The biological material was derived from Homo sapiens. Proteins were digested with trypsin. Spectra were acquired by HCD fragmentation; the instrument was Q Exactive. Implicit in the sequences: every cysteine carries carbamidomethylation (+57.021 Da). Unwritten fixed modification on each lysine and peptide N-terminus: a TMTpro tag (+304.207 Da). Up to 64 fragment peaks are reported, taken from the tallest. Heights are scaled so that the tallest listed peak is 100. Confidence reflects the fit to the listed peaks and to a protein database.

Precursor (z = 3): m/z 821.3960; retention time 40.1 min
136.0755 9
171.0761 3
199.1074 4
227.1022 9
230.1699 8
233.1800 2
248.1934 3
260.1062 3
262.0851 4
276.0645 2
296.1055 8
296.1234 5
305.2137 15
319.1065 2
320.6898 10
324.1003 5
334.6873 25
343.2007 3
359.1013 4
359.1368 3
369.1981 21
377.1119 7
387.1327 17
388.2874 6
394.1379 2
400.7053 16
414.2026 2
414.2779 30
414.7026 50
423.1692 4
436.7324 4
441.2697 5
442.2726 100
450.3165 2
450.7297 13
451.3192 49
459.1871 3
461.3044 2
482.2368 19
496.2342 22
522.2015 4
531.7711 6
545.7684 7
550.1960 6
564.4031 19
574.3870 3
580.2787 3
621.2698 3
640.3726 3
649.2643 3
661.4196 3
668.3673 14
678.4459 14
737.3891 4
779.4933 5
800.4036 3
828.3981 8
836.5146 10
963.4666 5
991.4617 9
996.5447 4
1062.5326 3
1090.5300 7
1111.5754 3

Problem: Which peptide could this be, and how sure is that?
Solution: HPECYVCTDCGTNLK
Assignment confidence: 99%

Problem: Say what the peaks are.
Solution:
ion	m/z
immonium Y	136.0755
int. PE-CO	199.1074
int. PE	227.1022
int. VC	260.1062
int. CT	262.0851
int. DC	276.0645
int. CY-CO	296.1055
whole tag	305.2137
int. CGT	319.1065
int. CY	324.1003
b3++	334.6873
int. CTD-H2O	359.1013
int. CTD	377.1119
int. PEC	387.1327
a1	414.2779
b4++	414.7026
int. CYV	423.1692
b1	442.2726
y1	451.3192
b5++	496.2342
b6++	545.7684
int. PECY	550.1960
y2	564.4031
a3	640.3726
int. PECYV	649.2643
y3-NH3	661.4196
b3	668.3673
y3	678.4459
y4	779.4933
a4	800.4036
b4	828.3981
y5	836.5146
a5	963.4666
b5	991.4617
y6	996.5447
a6	1062.5326
b6	1090.5300
y7	1111.5754

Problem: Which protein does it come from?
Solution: PDZ and LIM domain protein 1 (PDLIM1, O00151), residues 280 to 294.

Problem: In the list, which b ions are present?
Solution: b1, b3, b4, b5 and b6.

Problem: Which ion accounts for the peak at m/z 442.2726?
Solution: The signal at m/z 442.2726 is annotated b1: the first residue (H), charge 1+.

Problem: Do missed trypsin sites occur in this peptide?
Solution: Zero.